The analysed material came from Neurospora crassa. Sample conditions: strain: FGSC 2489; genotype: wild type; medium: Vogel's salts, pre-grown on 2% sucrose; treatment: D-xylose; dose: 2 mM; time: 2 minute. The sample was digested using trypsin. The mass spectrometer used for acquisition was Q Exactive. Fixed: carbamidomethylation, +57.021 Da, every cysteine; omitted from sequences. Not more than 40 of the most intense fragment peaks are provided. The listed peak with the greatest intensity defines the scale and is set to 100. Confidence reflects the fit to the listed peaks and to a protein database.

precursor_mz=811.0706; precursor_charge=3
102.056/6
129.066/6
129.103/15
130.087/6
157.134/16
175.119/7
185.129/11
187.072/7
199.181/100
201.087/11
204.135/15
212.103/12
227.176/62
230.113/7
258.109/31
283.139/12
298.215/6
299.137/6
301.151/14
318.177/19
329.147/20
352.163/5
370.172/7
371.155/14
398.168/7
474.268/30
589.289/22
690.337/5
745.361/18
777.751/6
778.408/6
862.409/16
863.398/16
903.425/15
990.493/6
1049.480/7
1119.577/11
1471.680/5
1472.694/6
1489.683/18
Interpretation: LLAGEAASASAPSADKEATTN[+0.9840]GVNGK (0.90)
Modifications: deamidation on N21
Elemental formula: C100H167N29O41
Mass error: +1.0 ppm
Intensity explained: 80%
Bonds covered: 10 of 25
Source protein: PWWP domain-containing protein (crf4-3, Q7SH45)
Observed mass: 2430.190 Da
Stretches of unproven order: G4-A7, S8-A11, P12-D15, K16-T19, G22-V23, G25-K26
Assigned peaks: y2 = 204.135, y3 = 318.177, y5 = 474.268, y6 = 589.289, y7 = 690.337, y11 = 1119.577, y15 2+ = 745.361, y19 2+ = 903.425, b2 = 227.176, b3 = 298.215, y1-H2O = 129.103, y1-NH3 = 130.087, y3-NH3 = 301.151, y15-H2O = 1471.680, y15-NH3 = 1472.694, a2 = 199.181, internal AG = 129.066, internal LA-CO = 157.134, internal LA = 185.129, internal GE = 187.072, internal EA = 201.087, internal AAS-H2O = 212.103, internal AAS = 230.113, internal AGE = 258.109, internal AGEA = 329.147, internal PSAD = 371.155, E immonium = 102.056